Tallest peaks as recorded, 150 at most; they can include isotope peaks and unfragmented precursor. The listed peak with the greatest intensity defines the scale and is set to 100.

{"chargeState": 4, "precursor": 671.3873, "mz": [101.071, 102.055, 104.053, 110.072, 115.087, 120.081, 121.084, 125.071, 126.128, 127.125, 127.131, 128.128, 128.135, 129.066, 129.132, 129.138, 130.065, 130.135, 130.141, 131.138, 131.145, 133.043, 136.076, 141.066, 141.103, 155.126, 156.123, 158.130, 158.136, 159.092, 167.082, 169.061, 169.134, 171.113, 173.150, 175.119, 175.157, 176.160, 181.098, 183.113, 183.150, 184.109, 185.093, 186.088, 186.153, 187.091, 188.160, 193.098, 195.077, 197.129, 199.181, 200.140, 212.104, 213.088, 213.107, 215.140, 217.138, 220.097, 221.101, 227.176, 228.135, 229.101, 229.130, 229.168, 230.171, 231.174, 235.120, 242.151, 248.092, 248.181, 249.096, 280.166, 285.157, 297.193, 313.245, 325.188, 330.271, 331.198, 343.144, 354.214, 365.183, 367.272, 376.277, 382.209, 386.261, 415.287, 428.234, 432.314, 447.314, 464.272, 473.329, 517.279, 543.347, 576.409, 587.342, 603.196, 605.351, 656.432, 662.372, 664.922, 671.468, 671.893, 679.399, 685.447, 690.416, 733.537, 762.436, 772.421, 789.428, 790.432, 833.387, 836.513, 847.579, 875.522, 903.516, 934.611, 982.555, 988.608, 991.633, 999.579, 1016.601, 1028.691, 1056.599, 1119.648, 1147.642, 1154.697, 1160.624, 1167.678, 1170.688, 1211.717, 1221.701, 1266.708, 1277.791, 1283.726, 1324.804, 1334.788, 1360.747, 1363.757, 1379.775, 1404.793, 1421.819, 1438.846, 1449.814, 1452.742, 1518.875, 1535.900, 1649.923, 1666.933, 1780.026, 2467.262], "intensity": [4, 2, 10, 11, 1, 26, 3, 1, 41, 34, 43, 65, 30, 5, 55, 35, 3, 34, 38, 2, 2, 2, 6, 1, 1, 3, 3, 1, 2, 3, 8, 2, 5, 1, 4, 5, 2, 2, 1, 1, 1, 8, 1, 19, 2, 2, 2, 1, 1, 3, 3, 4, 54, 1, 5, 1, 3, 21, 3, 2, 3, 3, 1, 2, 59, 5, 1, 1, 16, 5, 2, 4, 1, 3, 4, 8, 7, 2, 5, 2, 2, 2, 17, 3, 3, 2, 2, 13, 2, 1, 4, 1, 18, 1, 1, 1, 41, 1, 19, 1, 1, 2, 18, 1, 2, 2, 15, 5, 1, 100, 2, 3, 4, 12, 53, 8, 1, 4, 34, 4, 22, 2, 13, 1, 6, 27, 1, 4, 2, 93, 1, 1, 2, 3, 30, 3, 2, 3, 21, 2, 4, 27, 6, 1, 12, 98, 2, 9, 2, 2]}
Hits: {"[TMT6plex]-FK[Succinyl]GQILMPNIGYGSNK[TMT6plex]K[TMT6plex]": "probable"}
PTMs: a TMT 6/10/11-plex tag on the N-terminus, succinylation on K2, a TMT 6/10/11-plex tag on K16 and a TMT 6/10/11-plex tag on K17; Elemental formula: C114[13C]12H203N26[15N]3O32S; Intensity explained: 80%; Protein: Large ribosomal subunit protein eL32 (RPL32, P62910); Protein's organism: Homo sapiens
Marked peaks: imm(Q) 101.07, imm(M) 104.05, imm(F) 120.08, imm(F) iso1 121.08, reporter ion 126.13, reporter ion 127.13, reporter ion 127.13, reporter ion 128.13, reporter ion 128.14, reporter ion 129.13, reporter ion 129.14, reporter ion 130.14, reporter ion 130.14, reporter ion 131.14, reporter ion 131.15, imm(Y) 136.08, int IG 171.11, int PN-CO 184.11, int GQ 186.09, int GQ iso1 187.09, int IL-CO 199.18, int NI-CO 200.14, int PN 212.10, int PN iso1 213.11, int IL 227.18, int NI 228.14, int MP 229.10, whole tag 230.17, whole tag iso1 231.17, int QI 242.15, int NIG 285.16, int PNI 325.19, int MPN 343.14, y2 2+ 367.27, y1 376.28, int PNIG 382.21, b2-H2O 587.34, b2 605.35, b3 662.37, y2 733.54, a4 762.44, b4-H2O 772.42, b4 790.43, y3 847.58, a5 875.52, b5 903.52, y4 934.61, a6 988.61, y5 991.63, b6-NH3 999.58, b6 1016.60, a7 1119.65, b7 1147.64, y6 1154.70, y7 1211.72, y8 1324.80, y9-NH3 1421.82, y9 1438.85, y10-NH3 1518.88, y10 1535.90, y11-NH3 1649.92, y11 1666.93, y12 1780.03

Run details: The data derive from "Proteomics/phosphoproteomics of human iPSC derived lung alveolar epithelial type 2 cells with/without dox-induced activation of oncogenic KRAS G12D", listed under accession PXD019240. The sample was obtained from Homo sapiens. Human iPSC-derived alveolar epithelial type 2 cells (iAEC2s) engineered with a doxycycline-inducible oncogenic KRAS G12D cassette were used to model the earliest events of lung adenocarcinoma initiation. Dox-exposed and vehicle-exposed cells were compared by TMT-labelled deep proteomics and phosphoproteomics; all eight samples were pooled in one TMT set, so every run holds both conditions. Sample conditions: strain: iPSC line with NKX2-1 GFP and SFTPC tdTomato reporters; material: iPSC-derived alveolar epithelial type 2 cells; genotype: doxycycline-inducible KRAS G12D in AAVS1; extract: whole proteome; tmt mix: doxycycline vs vehicle. Digest: trypsin. Instrument for these spectra: Q Exactive HF-X. These are deconvoluted peaks, so an ion of higher charge, the precursor included, can appear at its 1+ m/z.